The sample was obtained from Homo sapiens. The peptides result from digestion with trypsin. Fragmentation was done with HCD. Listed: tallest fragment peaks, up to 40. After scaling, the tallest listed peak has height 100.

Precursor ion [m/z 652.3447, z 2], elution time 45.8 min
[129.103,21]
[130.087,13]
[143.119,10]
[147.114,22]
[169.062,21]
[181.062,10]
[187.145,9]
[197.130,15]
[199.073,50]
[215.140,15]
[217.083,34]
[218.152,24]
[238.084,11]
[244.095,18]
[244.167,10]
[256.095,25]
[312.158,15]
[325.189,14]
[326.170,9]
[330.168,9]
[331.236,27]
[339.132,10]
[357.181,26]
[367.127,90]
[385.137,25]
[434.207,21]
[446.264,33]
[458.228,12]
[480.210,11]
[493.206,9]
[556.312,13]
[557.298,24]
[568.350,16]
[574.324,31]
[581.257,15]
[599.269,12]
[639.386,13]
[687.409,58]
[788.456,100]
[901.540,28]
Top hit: EGSQ(+0.98)LTLQDLAK
Reliability: 0.99
Modified residues: deamidation on Q4
Calculated mass: 1302.6667 Da
Matched intensity: 73%
Cleavages seen: 8 of 11
Protein match: Glutathione hydrolase 5 proenzyme (GGT5, P36269)
Organism: Homo sapiens
Observed mass: 1302.675 Da
What each peak is: y1 at 147.114; y2 at 218.152; y3 at 331.236; y4 at 446.264; y5 at 574.324; y6 at 687.409; y7 at 788.456; y8 at 901.540; y1-H2O at 129.103; y1-NH3 at 130.087; y5-H2O at 556.312; y5-NH3 at 557.298; b2-H2O at 169.062; b3-H2O at 256.095; b4-H2O at 385.137; b6-H2O at 599.269; internal LT-CO at 187.145; internal LT-H2O at 197.130; internal SQ(+0.98)-H2O at 199.073; internal LT at 215.140; internal SQ(+0.98) at 217.083; internal QD at 244.095; internal SQ(+0.98)L-H2O at 312.158; internal SQ(+0.98)L at 330.168; internal LQD at 357.181; internal TLQD at 458.228